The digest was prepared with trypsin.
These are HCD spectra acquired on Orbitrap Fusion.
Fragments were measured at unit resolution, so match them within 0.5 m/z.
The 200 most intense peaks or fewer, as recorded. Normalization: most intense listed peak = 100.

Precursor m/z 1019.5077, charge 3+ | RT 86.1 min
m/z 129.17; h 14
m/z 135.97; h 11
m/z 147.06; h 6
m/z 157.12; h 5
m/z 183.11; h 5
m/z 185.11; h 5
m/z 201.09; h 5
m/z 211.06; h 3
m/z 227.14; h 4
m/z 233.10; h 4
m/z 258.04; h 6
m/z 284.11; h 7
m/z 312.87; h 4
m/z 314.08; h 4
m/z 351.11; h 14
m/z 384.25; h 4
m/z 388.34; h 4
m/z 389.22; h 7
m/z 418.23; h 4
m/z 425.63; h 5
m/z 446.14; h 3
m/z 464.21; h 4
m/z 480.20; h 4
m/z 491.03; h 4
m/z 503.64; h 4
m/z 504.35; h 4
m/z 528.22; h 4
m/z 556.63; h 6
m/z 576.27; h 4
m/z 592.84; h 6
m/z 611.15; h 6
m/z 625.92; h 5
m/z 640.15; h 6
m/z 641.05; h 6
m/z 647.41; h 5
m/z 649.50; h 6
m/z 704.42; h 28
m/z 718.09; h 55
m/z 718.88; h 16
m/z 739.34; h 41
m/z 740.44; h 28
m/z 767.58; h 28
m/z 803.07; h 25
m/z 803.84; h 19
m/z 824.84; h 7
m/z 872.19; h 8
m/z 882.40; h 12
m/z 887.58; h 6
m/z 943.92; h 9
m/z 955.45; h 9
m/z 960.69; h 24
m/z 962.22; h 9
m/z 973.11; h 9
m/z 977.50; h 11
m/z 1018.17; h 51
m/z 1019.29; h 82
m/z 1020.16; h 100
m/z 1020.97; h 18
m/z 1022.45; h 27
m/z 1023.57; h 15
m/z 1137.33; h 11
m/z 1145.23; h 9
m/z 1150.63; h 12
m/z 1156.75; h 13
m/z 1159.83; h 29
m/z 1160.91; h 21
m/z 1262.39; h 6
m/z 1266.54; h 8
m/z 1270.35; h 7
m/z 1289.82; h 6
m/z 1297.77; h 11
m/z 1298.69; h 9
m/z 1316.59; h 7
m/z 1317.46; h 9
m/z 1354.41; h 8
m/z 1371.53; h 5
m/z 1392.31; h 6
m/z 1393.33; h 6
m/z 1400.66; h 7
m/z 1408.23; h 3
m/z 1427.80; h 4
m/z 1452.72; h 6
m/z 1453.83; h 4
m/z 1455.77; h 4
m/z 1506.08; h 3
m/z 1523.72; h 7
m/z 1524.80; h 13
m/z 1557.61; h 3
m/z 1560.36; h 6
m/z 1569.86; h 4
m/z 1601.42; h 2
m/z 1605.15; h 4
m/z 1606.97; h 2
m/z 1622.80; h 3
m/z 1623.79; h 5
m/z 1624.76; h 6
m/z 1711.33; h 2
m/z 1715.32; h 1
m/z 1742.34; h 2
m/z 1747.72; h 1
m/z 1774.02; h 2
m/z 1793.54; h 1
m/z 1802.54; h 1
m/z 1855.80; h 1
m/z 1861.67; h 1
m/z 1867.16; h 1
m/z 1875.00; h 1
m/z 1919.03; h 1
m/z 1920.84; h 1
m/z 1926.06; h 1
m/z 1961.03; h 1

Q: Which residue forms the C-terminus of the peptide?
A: K, lysine.

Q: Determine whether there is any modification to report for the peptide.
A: Negative.

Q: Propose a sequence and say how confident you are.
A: {"IGLAEEIRHMFHVAWEDPADPYKGFK": "confident, 99%"}

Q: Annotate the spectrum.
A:
* 129.17 = y1-H2O
* 135.97 = Y immonium
* 147.06 = y1
* 284.11 = b3
* 351.11 = y3
* 649.50 = b11^2
* 718.09 = b12^2
* 739.34 = y6
* 767.58 = b13^2
* 803.07 = b14^2
* 882.40 = b8
* 960.69 = b16^2
* 1022.45 = y9
* 1023.57 = y9 M+1
* 1137.33 = y10
* 1150.63 = b10 or b20-H2O^2
* 1159.83 = b20^2
* 1266.54 = y11
* 1289.82 = b22^2
* 1297.77 = b11
* 1298.69 = b11 M+1
* 1452.72 = y12
* 1453.83 = y12 M+1
* 1455.77 = b25^2
* 1523.72 = y13
* 1622.80 = y14

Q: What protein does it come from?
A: acetyl-CoA carboxylase (acaca.S, A0A1L8H7I7), residues 1726 to 1751.